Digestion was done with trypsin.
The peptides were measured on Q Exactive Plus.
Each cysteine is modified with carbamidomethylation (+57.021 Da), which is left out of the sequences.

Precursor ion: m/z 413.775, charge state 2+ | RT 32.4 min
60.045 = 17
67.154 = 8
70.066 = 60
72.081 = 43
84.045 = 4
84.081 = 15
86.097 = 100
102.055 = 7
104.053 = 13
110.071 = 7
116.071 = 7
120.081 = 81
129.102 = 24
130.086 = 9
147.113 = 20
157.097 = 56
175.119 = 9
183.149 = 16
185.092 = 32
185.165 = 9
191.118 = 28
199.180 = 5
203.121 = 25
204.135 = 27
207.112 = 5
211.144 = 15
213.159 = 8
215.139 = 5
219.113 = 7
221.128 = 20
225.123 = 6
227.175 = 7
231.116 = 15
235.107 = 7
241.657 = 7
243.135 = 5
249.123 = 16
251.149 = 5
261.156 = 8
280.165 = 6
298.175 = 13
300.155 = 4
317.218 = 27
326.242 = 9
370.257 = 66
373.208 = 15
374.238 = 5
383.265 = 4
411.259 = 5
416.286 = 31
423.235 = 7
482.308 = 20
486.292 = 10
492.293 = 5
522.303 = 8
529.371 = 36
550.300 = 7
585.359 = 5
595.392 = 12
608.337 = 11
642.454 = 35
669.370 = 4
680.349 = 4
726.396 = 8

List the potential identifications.
SPLLVLGK - 99%

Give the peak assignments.
86.10 imm. L/I | 370.26 y7²⁺ | 70.07 imm. P | 157.10 a2 | 72.08 imm. V | 529.37 y5 | 642.45 y6 | 185.09 b2 | 416.29 y4 | 317.22 y3 | 204.14 y2 | 129.10 y1-H2O | 147.11 y1 | 60.05 a1 | 183.15 PL-CO internal | 84.08 imm. K-NH3 | 211.14 PL internal | 298.18 b3 | 326.24 LLV internal | 185.17 LV-CO internal | 130.09 y1-NH3 | 213.16 LV internal | 227.18 LL internal | 280.17 b3-H2O | 411.26 b4 | 199.18 LL-CO internal | 383.27 a4

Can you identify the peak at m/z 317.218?
The ion y3 accounts for m/z 317.218: the last 3 residues (LGK), charge 1+.